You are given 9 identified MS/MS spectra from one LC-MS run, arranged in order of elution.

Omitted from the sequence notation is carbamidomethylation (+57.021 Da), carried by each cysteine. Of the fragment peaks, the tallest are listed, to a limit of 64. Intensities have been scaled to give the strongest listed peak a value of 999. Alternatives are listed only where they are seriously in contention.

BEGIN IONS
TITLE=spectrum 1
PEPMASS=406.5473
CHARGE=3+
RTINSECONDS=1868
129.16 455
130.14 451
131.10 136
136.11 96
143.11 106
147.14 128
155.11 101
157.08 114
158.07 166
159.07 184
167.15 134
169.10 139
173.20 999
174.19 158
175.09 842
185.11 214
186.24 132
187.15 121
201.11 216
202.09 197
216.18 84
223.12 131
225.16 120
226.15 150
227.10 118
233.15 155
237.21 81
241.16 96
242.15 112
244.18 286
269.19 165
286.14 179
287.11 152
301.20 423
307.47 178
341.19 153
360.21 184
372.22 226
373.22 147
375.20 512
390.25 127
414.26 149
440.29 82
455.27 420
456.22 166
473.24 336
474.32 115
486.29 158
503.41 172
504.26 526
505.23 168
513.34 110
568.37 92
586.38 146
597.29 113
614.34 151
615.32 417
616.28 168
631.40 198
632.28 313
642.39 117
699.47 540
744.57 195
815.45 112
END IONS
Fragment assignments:
y1 175.09
y3 375.20
y4 504.26
y5 632.28
b3 372.22
b4 473.24
b4^2 237.21
b5 586.38
y1-H2O 157.08
y2-H2O 286.14
b2-NH3 169.10
b4-H2O 455.27
b5-H2O 568.37
y1-NH3 or a2 158.07
imm W 159.07
b4 M+1 474.32
y4 M+1 505.23
Ranking:
1. KGWTLQEAER, 99%
Mass error: +0.0 ppm
Matched intensity: 33%
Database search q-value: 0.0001
From protein: Methionine synthase (metH, A0QZX6)
Protein positions: 1225-1234
Species: Mycolicibacterium smegmatis

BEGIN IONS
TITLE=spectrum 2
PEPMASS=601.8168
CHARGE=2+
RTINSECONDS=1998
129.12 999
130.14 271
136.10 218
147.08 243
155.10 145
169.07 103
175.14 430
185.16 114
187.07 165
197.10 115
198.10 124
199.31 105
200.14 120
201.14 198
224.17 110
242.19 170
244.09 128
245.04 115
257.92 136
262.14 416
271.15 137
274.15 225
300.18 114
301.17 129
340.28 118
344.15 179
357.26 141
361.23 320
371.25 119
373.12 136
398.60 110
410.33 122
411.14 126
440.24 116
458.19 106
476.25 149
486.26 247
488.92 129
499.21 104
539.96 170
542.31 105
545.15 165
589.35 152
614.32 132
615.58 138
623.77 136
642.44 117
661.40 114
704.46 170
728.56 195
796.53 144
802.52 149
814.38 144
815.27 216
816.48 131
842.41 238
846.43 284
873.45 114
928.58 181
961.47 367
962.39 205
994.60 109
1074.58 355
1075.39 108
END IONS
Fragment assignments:
y1 147.08
y2 262.14
y3 361.23
y4 476.25
y5 589.35
y6 704.46
y8 846.43
y9 961.47
y10 1074.58
b2 242.19
b3 357.26
b5 499.21
b6 614.32
b8 842.41
y1-H2O 129.12
y4-H2O 458.19
b2-H2O 224.17
b3-NH3 340.28
b4-H2O 410.33
b4-NH3 411.14
y9 M+1 962.39
y10 M+1 1075.39
Ranking:
1. KLDAADLDVDK, 99%
Mass error: +0.0 ppm
Matched intensity: 44%
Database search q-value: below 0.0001
From protein: Phosphoenolpyruvate carboxylase (ppc, A0QWX4)
Protein positions: 134-144
Species: Mycolicibacterium smegmatis

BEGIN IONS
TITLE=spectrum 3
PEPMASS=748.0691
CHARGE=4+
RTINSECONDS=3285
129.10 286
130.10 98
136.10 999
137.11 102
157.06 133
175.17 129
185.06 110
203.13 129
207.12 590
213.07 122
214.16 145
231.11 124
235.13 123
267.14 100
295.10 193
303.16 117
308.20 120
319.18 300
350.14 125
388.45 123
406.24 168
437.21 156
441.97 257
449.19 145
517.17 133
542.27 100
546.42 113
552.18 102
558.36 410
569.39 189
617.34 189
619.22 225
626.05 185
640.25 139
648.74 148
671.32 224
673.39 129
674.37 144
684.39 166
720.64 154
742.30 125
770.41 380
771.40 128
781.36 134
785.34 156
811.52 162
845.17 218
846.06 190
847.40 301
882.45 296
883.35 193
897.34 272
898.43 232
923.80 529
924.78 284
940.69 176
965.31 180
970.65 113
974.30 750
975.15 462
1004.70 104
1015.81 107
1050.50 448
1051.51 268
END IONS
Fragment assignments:
y2 319.18
y6 785.34
y7 882.45
y9 1050.50
b2 235.13
b5 542.27
b6 671.32
b17^2 970.65
a2 207.12
imm Y 136.10
y7 M+1 883.35
y9 M+1 1051.51
Ranking:
1. AYGIHEPEYSNDDPDHVPAPSDTYHY, 90%
Mass error: -0.1 ppm
Matched intensity: 28%
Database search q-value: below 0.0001
From protein: HpcH/HpaI aldolase/citrate lyase family protein, putative (MSMEG_2667, A0QVR7)
Protein positions: 281-306
Species: Mycolicibacterium smegmatis

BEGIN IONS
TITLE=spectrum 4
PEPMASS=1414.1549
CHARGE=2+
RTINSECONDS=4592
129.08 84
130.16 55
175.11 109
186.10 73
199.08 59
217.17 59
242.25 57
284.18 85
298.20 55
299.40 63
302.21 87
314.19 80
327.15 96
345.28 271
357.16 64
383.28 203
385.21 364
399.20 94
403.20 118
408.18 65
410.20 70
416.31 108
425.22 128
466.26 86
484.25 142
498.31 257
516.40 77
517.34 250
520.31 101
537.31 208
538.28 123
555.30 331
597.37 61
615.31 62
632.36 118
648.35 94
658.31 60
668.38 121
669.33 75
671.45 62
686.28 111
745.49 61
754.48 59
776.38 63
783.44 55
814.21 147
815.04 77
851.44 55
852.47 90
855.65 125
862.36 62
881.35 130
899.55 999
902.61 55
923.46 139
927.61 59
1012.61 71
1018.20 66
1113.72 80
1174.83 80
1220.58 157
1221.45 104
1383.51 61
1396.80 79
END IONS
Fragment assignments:
y1 175.11
y4 520.31
y6 648.35
y7 776.38
y8 923.46
y11 1220.58
y12 1383.51
b6 615.31
b7 686.28
b6-H2O 597.37
b7-H2O 668.38
a2 217.17
a3 345.28
a7 658.31
a11 1012.61
y11 M+1 1221.45
Ranking:
1. LMQGQGAIIGAGAM(ox)EYPAEFQGASEER, 90%
Mass error: -0.0 ppm
Matched intensity: 21%
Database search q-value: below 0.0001
From protein: Multifunctional 2-oxoglutarate metabolism enzyme (kgd, A0R2B1)
Protein positions: 270-296
Species: Mycolicibacterium smegmatis

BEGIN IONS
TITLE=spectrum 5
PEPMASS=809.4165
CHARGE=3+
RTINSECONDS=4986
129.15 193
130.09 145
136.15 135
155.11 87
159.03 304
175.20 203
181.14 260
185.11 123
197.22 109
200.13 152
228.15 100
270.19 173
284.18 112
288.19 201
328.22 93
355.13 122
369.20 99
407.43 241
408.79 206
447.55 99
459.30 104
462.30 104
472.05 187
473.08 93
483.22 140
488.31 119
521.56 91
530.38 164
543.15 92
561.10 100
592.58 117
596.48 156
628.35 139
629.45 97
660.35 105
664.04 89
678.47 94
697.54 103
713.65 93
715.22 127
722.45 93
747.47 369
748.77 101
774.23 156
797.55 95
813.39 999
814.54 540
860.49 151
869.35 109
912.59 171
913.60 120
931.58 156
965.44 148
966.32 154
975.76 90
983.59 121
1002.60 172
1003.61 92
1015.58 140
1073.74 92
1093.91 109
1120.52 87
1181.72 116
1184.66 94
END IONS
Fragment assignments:
y4 459.30
y5 530.38
y8 813.39
y8^2 407.43
y9 912.59
y10 983.59
y11^2 543.15
y12 1181.72
b6 715.22
b12^2 722.45
y1-H2O 129.15
y2-H2O 200.13
b2-H2O 185.11
a2 175.20
imm W 159.03
y8 M+1 814.54
y9 M+1 913.60
Ranking:
1. SDTWKPETWNPTAVPSVAQLAK, 90%
Mass error: -0.0 ppm
Matched intensity: 39%
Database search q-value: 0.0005
From protein: Phosphohydrolase (MSMEG_1061, A0QRB9)
Protein positions: 158-179
Species: Mycolicibacterium smegmatis

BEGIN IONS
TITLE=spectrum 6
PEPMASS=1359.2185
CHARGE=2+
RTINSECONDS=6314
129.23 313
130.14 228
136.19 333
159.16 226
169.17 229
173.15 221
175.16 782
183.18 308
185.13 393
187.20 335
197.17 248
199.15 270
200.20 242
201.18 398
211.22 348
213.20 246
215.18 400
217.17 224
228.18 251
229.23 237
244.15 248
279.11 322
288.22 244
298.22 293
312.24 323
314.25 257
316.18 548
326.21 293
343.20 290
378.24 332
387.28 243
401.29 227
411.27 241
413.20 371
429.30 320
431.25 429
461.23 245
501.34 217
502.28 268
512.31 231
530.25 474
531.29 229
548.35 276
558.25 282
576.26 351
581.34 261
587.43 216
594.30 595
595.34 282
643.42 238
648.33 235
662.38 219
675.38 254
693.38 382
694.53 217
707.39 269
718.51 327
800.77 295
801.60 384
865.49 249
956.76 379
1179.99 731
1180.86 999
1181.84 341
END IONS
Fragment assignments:
y1 175.16
y5 581.34
y6 718.51
y7 865.49
y17^2 956.76
b2 279.11
b3 378.24
b5 594.30
b6 693.38
y2-H2O 228.18
b4-H2O 461.23
b5-H2O 576.26
b6-H2O 675.38
b5 M+1 595.34
b6 M+1 694.53
Ranking:
1. YDVTDVLPLTPVQQGLLFHSTFAR, 90%
Mass error: -0.0 ppm
Matched intensity: 25%
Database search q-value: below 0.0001
From protein: Linear gramicidin synthetase subunit D (mps2, Q3L891)
Protein positions: 1087-1110
Species: Mycolicibacterium smegmatis

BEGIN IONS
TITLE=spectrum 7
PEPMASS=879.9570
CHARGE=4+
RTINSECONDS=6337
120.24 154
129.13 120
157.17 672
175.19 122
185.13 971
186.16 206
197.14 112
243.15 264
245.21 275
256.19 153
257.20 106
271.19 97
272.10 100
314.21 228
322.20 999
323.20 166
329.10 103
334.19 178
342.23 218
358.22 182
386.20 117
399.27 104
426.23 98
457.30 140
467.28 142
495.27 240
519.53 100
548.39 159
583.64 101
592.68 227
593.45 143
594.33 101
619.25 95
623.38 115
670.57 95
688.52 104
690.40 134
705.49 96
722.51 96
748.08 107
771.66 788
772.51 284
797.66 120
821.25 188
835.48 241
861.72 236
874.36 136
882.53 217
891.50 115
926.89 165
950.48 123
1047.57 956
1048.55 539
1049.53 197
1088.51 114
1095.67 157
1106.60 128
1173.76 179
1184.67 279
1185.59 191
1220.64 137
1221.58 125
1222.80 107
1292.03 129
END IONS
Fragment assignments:
y1 175.19
y2 322.20
y6 835.48
y7 950.48
y8 1047.57
y9 1184.67
y12^2 771.66
b2 185.13
b3 256.19
a5 342.23
a6 399.27
a2 or y1-H2O 157.17
y4 or b8-H2O 623.38
imm F 120.24
y8 M+1 1048.55
y9 M+1 1185.59
Ranking:
1. LAAGGGVDVPVHVDAASGGFVVPFIHPDLVWDFR, 90%
Mass error: -0.0 ppm
Matched intensity: 48%
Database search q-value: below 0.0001

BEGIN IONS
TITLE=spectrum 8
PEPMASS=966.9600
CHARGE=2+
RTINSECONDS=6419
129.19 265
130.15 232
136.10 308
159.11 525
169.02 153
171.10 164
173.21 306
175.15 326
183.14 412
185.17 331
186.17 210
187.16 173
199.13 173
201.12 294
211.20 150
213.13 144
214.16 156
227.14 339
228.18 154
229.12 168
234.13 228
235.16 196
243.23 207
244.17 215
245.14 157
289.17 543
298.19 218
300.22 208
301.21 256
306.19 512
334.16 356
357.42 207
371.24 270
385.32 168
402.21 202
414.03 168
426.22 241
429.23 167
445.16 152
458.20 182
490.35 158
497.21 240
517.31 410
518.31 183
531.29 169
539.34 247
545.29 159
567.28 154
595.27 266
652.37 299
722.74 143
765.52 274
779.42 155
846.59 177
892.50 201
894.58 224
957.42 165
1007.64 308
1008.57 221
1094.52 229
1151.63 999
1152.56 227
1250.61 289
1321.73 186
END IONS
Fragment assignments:
y1 175.15
y4 517.31
y6 779.42
y7 892.50
y8 1007.64
y9 1094.52
y10 1151.63
y11 1250.61
y12 1321.73
b2 334.16
b3 497.21
y3-H2O 371.24
a2 306.19
imm Y 136.10
y4 M+1 518.31
y8 M+1 1008.57
y10 M+1 1152.56
Ranking:
1. WFYDAVGSDLFDQITR, 99%
Mass error: +0.0 ppm
Matched intensity: 34%
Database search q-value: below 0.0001
From protein: Histidine N-alpha-methyltransferase (egtD, A0R5M8)
Protein positions: 37-52
Species: Mycolicibacterium smegmatis

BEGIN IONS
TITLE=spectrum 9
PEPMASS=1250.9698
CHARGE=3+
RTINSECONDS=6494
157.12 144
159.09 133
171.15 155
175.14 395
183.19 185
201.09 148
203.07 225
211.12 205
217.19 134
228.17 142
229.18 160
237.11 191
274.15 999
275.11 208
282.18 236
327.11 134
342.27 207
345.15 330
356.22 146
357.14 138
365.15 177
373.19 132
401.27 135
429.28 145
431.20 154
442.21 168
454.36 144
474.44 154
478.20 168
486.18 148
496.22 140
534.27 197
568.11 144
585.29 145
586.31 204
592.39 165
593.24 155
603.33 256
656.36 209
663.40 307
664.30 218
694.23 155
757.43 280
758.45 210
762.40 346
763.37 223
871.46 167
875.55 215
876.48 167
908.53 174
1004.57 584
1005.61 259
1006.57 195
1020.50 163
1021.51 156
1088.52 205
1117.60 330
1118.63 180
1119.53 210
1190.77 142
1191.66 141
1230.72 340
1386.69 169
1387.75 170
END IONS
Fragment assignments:
y1 175.14
y2 274.15
y3 345.15
y4 474.44
y6 757.43
y7 871.46
y10 1190.77
y12 1386.69
y20^2 1088.52
y23^2 1230.72
b2 237.11
b3 365.15
b3^2 183.19
b4 478.20
b5 592.39
b8^2 454.36
b9 1020.50
y1-H2O 157.12
y3-H2O 327.11
imm W 159.09
y12 M+1 1387.75
Ranking:
1. VHQLNPFALLASEGVPLAFGSDTPVTSMNPWEAVR, 99%
Mass error: +0.0 ppm
Matched intensity: 37%
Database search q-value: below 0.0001
From protein: Amidohydrolase 3 (MSMEI_3771, I7GCB4)
Protein positions: 394-428
Species: Mycolicibacterium smegmatis

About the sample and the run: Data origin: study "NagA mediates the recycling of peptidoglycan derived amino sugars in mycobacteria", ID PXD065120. Taxon: Mycolicibacterium smegmatis. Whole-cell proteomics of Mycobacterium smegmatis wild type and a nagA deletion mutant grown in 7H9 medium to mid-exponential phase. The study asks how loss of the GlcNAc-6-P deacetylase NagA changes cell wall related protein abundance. Recorded for this sample: material: whole cells; medium: Middlebrook 7H9; time: mid-exponential phase (OD600 0.8); genotype: wild type. Enzymatic digestion was performed using trypsin. MS used: Orbitrap Fusion. Fragment tolerance: 0.5 m/z.